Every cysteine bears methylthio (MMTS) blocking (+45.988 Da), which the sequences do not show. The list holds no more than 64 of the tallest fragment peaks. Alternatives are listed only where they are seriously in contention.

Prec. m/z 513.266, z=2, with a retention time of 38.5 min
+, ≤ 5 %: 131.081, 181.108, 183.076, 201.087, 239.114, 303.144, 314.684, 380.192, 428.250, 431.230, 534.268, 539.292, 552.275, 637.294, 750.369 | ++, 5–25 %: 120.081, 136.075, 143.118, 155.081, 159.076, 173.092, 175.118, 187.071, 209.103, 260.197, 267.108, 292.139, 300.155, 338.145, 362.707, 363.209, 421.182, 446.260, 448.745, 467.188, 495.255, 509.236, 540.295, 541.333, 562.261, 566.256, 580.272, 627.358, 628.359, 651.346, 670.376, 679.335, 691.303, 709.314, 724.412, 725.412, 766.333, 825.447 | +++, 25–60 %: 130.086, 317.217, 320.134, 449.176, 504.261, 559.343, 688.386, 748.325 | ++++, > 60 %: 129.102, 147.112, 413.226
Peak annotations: 129.102 (y1-H2O), 130.086 (y1-NH3), 147.112 (y1), 159.076 (internal EG-CO), 173.092 (a2), 181.108 (internal AH-CO), 183.076 (b2-H2O), 187.071 (internal EG), 201.087 (b2), 209.103 (internal AH), 239.114 (internal HE-CO), 260.197 (y2), 267.108 (internal HE), 300.155 (internal LEG), 317.217 (y3), 320.134 (b3-H2O), 338.145 (b3), 380.192 (internal HEL), 413.226 (y7++), 428.250 (y4-H2O), 446.260 (y4), 448.745 (y8++), 449.176 (b4-H2O), 467.188 (b4), 504.261 (p-H2O++), 509.236 (internal HELE), 541.333 (y5-H2O), 552.275 (a5), 559.343 (y5), 562.261 (b5-H2O), 580.272 (b5), 670.376 (y6-H2O), 688.386 (y6), 691.303 (b6-H2O), 709.314 (b6), 748.325 (b7-H2O), 766.333 (b7), 825.447 (y7)
Candidates:
- EAHELEGLK, secure, 99%
Modified residues: none | Formula: C44H72N12O16 | Theoretical neutral mass: 1024.5189 Da | Explained intensity: 80% | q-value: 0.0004 | Observed mass: 1024.517 Da | Order taken from the database: none

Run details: The material is from Marchantia polymorpha. Digest: trypsin. Spectra were recorded on Orbitrap Exploris 480 using HCD fragmentation.